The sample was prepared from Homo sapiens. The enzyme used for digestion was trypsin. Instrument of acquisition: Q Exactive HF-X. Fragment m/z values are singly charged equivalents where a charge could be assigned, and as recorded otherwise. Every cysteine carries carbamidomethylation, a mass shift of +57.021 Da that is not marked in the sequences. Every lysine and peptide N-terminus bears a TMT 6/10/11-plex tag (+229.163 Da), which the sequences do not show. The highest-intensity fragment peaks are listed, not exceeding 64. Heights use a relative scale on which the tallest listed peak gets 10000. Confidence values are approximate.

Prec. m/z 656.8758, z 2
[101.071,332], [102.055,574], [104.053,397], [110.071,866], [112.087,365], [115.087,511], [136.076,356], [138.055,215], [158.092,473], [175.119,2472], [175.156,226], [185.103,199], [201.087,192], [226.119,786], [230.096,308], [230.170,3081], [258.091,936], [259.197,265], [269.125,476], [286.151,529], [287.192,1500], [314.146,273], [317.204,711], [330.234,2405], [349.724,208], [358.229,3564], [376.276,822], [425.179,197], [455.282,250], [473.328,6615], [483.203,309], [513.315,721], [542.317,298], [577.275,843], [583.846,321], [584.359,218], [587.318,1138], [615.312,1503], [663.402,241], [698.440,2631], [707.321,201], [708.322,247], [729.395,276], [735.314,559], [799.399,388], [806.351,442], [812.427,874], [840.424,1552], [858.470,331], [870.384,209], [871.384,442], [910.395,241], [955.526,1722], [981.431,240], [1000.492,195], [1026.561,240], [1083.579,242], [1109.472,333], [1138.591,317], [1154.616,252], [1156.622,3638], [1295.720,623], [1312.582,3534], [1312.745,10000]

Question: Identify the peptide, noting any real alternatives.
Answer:
#1 GAPCPQPK: 99%

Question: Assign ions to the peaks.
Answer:
y1 376.276
y2 473.328
y4 698.440
y4(2+) 349.724
y5 858.470
y6 955.526
y7 1026.561
b1 287.192
b2 358.229
b3 455.282
b4 615.312
b6 840.424
y3-NH3 584.359
a1 259.197
a2 330.234
a4 587.318
a6 812.427
p 1312.745
int PCPQ 483.203
immonium Q 101.071
tag ion 230.170

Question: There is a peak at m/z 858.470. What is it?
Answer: The signal at m/z 858.470 corresponds to y5, namely the last 5 residues (CPQPK), charge 1+.

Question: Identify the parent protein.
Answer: Dual oxidase 2 (DUOX2, Q9NRD8), residues 565 to 572.

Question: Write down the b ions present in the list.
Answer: b1, b2, b3, b4 and b6.

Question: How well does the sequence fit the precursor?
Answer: Theoretical m/z 656.8760; mass error -0.3 ppm.